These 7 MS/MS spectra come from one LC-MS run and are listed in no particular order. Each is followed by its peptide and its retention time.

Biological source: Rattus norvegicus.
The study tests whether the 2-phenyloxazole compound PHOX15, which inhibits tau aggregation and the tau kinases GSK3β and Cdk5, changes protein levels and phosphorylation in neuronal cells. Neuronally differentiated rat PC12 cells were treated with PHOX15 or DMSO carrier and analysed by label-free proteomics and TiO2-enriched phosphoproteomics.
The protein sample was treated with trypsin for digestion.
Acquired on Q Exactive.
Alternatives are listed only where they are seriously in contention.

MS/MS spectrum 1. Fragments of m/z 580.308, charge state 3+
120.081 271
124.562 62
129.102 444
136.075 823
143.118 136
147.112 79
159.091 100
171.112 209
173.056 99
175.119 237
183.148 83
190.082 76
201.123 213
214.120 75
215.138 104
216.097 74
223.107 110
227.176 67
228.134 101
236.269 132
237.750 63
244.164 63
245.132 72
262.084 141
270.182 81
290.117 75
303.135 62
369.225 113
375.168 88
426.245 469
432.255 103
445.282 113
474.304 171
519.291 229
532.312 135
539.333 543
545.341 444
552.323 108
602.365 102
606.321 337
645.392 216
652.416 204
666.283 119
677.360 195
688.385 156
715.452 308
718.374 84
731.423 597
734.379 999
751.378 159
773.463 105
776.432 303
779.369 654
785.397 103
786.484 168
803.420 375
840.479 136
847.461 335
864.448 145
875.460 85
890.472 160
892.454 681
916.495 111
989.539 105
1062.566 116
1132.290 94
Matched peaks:
mz,ion
175.119,y1
432.255,y4
519.291,y5
606.321,y6
677.360,y7
734.379,y8
847.461,y9
666.283,b6
779.369,b7
892.454,b8
1062.566,b10
751.378,a7
216.097,int(GAS)
136.075,immonium Y
Proposed peptide: YRSDGSLLLGASSLSGR
Chance of being right: 0.99
Runners-up: none
RT: 90.3 min

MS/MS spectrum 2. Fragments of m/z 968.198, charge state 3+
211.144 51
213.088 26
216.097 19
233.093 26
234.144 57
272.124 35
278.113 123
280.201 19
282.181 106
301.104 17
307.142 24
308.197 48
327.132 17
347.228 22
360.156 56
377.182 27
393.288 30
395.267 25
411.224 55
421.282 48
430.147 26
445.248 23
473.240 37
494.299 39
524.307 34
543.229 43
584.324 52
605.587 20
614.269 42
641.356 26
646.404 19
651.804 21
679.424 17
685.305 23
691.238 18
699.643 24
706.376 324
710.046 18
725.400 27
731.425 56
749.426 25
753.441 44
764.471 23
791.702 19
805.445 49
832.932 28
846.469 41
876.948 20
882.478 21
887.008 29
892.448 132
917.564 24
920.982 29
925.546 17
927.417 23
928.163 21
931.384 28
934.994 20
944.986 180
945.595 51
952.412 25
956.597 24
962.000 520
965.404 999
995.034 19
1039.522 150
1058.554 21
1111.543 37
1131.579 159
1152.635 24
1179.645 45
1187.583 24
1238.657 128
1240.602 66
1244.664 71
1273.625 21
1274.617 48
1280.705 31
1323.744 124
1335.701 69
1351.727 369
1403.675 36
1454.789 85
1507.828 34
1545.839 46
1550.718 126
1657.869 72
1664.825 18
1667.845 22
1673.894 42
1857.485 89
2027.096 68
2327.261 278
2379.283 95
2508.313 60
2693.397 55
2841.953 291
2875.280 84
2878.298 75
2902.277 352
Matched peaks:
mz,ion
234.144,y2
347.228,y3
494.299,y4
706.376,y6
805.445,y7
1131.579,y9
1244.664,y10
1454.789,y12
2379.283,y20
2508.313,y21
211.144,b2
282.181,b3
395.267,b4
524.307,b5
1152.635,b10
1280.705,b11
1351.727,b12
1545.839,b14
1323.744,a12
308.197,int(PPL)
360.156,int(PDF)
411.224,int(PALE)
421.282,int(PPLI)
473.240,int(PDFI)
749.426,int(PLIYYV)
Proposed peptide: IPALEPFRVEQAPPLIYYVPDFISK
Chance of being right: 0.99
Runners-up: none
RT: 133.1 min

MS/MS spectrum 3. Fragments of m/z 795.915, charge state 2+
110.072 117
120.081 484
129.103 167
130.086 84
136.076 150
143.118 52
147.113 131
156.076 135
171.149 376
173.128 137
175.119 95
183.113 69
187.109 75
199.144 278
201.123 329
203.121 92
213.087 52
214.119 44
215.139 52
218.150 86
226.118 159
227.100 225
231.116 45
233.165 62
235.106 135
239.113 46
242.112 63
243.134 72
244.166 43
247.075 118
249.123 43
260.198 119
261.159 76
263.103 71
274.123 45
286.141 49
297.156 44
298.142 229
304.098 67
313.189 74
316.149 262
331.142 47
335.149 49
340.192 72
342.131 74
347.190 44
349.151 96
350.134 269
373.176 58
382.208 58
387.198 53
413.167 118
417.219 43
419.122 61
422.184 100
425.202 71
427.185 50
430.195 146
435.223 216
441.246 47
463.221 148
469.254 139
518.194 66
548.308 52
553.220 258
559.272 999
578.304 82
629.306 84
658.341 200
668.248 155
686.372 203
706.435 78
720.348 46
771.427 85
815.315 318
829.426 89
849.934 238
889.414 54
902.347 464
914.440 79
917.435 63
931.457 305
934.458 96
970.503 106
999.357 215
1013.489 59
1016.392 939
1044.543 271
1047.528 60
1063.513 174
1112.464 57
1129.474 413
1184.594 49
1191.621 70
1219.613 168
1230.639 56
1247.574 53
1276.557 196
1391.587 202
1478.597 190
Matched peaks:
mz,ion
147.113,y1
218.150,y2
347.190,y3
559.272,y5
658.341,y6
771.427,y7
931.457,y8
1044.543,y9
1191.621,y10
199.144,b2
313.189,b3
129.103,y1-H2O
130.086,y1-NH3
201.123,y2-NH3
914.440,y8-NH3
382.208,b4-H2O
171.149,a2
331.142,int(NSF-H2O)
342.131,int(PDE)
349.151,int(NSF)
413.167,int(PDEA)
120.081,immonium F
Proposed peptide: VVNSFLC(+57.02)LVPDEAK
Chance of being right: 0.99
Runners-up: none
Probable second peptide in the scan: ISDFLNSFDMSC(+57.02)R/2 at m/z 796.35, with y1 175.119, b3 316.149, y2 335.149, y3 422.184, b4 463.221, y4 553.220, y5 668.248, y6 815.315, y7 902.347, y8 1016.392, y9 1129.474, y12 1478.597
RT: 111.6 min

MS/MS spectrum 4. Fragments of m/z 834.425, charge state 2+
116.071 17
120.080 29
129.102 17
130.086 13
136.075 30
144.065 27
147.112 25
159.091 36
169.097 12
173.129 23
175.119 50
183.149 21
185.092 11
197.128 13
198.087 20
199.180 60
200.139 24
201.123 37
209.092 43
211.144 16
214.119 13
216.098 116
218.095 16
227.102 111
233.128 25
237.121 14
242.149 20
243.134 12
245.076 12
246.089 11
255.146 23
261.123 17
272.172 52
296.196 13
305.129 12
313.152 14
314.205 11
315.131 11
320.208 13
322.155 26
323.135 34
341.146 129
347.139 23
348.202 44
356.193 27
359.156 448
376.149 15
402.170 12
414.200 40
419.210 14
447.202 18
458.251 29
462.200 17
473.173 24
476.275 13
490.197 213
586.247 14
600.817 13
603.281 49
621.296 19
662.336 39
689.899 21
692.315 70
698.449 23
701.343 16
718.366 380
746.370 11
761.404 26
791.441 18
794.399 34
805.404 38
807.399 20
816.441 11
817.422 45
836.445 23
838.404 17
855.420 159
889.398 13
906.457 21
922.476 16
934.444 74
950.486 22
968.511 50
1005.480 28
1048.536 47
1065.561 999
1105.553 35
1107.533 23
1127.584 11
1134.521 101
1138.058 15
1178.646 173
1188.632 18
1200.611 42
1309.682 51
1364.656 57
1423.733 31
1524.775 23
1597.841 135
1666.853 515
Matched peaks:
mz,ion
175.119,y1
272.172,y2
458.251,y3
718.366,y5
855.420,y6
968.511,y7
1065.561,y8
1178.646,y9
1309.682,y10
1423.733,y11
1524.775,y12
144.065,b1
359.156,b3
490.197,b4
603.281,b5
255.146,y2-NH3
701.343,y5-NH3
838.404,y6-NH3
1048.536,y8-NH3
227.102,b2-H2O
341.146,b3-H2O
473.173,b4-NH3
116.071,a1
462.200,a4
183.149,int(LP-CO)
198.087,int(TN-H2O)
211.144,int(LP)
216.098,int(TN)
218.095,int(NM-CO)
233.128,int(PY-CO)
246.089,int(NM)
261.123,int(PY)
347.139,int(TNM)
348.202,int(PLH)
447.202,int(PYW)
794.399,int(PLHPYW)
136.075,immonium Y
159.091,immonium W
Proposed peptide: (+42.01)-TTNMLPLHPYWPR
Chance of being right: 0.99
Runners-up: none
Probable second peptide in the scan: RDFMAALEAEPYDDIVGETVEK/3 at m/z 833.40, with y1 147.112, y4 476.275, y6 662.336, b6 692.315, y7 761.404, b7 805.404, b8 934.444, b9 1005.480, b10 1134.521, y12 1364.656
RT: 115.6 min

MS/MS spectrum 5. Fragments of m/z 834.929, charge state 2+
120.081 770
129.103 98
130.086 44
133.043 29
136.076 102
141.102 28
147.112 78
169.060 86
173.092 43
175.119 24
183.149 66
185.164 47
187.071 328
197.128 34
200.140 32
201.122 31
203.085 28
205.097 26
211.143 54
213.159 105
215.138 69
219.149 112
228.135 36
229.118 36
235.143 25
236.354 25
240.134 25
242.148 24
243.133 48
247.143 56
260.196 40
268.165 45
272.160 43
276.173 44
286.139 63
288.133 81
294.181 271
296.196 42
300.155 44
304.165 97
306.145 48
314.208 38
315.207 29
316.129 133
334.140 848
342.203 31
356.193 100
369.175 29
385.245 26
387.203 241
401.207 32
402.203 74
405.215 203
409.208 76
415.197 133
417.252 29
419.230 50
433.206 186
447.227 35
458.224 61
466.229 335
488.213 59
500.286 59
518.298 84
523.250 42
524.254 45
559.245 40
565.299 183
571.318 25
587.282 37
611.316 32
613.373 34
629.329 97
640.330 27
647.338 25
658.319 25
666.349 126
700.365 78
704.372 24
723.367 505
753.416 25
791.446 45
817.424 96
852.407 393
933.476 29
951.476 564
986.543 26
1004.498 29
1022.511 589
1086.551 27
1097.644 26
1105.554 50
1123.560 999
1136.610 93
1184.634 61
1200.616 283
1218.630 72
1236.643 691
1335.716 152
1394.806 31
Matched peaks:
mz,ion
147.112,y1
294.181,y2
409.208,y3
466.229,y4
565.299,y5
666.349,y6
723.367,y7
852.407,y8
951.476,y9
1022.511,y10
1123.560,y11
1236.643,y12
1335.716,y13
187.071,b2
334.140,b3
433.206,b4
647.338,b6
129.103,y1-H2O
130.086,y1-NH3
933.476,y9-H2O
1004.498,y10-H2O
1105.554,y11-H2O
1218.630,y12-H2O
169.060,b2-H2O
316.129,b3-H2O
415.197,b4-H2O
629.329,b6-H2O
700.365,b7-H2O
1086.551,b11-H2O
306.145,a3
405.215,a4
173.092,int(TA)
185.164,int(VL-CO)
197.128,int(LT-H2O)
201.122,int(TV)
205.097,int(GF)
213.159,int(VL)
215.138,int(LT)
219.149,int(FV-CO)
229.118,int(VE)
247.143,int(FV)
272.160,int(TAV)
286.139,int(VEG)
296.196,int(VLT-H2O)
300.155,int(AVE)
304.165,int(GFV)
314.208,int(VLT)
385.245,int(VLTA)
417.252,int(GFVL)
120.081,immonium F
Proposed peptide: EGFVLTAVEGTVGDFK
Chance of being right: 0.99
Runners-up: none
RT: 119.5 min

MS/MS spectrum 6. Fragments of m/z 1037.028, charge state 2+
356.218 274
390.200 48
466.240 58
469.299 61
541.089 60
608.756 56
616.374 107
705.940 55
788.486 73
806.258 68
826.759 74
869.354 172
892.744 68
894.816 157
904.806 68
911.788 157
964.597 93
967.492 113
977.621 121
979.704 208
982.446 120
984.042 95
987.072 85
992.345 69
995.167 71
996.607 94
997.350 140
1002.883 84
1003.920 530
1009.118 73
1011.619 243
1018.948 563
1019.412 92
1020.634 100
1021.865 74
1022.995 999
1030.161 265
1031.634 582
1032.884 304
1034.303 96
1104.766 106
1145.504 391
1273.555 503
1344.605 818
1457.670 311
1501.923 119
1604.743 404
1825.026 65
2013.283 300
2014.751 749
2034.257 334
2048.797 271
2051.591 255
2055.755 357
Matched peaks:
mz,ion
466.240,y3
869.354,y6
982.446,y7
1145.504,y8
1273.555,y9
1344.605,y10
1457.670,y11
1604.743,y12
356.218,b3
469.299,b4
616.374,b5
Proposed peptide: ELLIFLAQYLC(+57.02)NEYQR
Chance of being right: 0.99
Runners-up: none
RT: 139.9 min

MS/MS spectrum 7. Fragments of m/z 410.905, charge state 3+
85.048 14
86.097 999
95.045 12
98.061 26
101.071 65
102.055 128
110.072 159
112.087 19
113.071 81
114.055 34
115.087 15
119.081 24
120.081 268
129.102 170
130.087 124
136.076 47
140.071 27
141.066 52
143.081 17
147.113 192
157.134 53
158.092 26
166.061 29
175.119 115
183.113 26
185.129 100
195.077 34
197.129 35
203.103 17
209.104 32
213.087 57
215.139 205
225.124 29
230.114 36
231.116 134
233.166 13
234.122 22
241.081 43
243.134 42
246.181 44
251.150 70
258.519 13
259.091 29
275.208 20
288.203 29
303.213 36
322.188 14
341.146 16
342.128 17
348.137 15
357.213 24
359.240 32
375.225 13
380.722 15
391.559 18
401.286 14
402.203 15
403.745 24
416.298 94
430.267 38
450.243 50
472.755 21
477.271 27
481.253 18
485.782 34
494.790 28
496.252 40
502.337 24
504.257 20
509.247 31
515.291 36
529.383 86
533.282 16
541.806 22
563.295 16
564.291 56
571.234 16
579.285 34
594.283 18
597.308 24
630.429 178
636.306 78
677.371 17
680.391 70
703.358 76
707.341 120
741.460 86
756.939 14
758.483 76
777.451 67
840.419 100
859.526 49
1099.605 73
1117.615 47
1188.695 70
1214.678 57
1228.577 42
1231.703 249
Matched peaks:
mz,ion
147.113,y1
303.213,y2
416.298,y3
529.383,y4
630.429,y5
758.483,y6
859.526,y7
430.267,y7++
494.790,y8++
1117.615,y9
243.134,b2
129.102,y1-H2O
130.087,y1-NH3
741.460,y6-NH3
485.782,y8-H2O++
1099.605,y9-H2O
225.124,b2-H2O
215.139,a2
86.097,immonium L/I
101.071,immonium Q
102.055,immonium E
112.087,immonium R-NH3
Proposed peptide: LEETQTLLRK
Chance of being right: 0.99
Runners-up: none
RT: 54.4 min